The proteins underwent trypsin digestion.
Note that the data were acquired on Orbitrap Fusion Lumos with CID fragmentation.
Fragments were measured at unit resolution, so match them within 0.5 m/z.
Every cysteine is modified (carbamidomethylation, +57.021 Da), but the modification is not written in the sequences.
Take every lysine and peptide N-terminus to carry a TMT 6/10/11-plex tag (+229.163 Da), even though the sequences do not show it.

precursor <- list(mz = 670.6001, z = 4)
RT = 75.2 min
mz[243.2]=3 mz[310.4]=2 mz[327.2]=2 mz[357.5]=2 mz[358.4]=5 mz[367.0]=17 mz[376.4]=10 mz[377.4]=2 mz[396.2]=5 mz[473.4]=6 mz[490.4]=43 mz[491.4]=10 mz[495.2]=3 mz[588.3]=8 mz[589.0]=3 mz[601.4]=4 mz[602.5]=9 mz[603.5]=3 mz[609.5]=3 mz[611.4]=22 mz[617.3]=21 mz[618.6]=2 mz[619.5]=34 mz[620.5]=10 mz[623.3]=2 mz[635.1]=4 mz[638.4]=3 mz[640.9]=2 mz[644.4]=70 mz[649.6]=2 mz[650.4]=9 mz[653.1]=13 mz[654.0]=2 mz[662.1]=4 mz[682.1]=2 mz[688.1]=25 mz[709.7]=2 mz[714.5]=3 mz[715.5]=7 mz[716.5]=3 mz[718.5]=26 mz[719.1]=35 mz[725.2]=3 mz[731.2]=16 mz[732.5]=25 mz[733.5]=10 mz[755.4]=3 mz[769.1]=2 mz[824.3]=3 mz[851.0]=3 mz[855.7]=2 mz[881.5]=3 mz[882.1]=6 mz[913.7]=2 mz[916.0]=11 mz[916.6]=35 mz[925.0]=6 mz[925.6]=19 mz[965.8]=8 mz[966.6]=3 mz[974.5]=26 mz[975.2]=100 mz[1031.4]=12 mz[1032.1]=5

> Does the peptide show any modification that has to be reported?
Negative.

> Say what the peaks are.
310.4 y3++; 367.0 y4++; 376.4 y1+; 377.4 y1+ isotope; 490.4 y2+; 491.4 y2+ isotope; 588.3 b3+; 601.4 y3-H2O+; 602.5 y3-NH3+; 603.5 y3-NH3+ isotope; 619.5 y3+; 620.5 y3+ isotope; 653.1 b7++; 714.5 y4-H2O+; 715.5 y4-NH3+; 716.5 y4-NH3+ isotope; 718.5 b8++; 732.5 y4+; 733.5 y4+ isotope; 824.3 b10++; 881.5 b11++; 916.0 b12-H2O++; 925.0 b12++; 965.8 b13-H2O++; 974.5 b13++; 1031.4 b14++

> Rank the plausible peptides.
ENDKTEEMPNDSVLENK
P(correct): 99%

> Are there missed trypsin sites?
Yes: after K4 (1 in all).

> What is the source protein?
Nuclear autoantigenic sperm protein (NASP, P49321), residues 486 to 502.

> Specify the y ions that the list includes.
y1, y2, y3 and y4.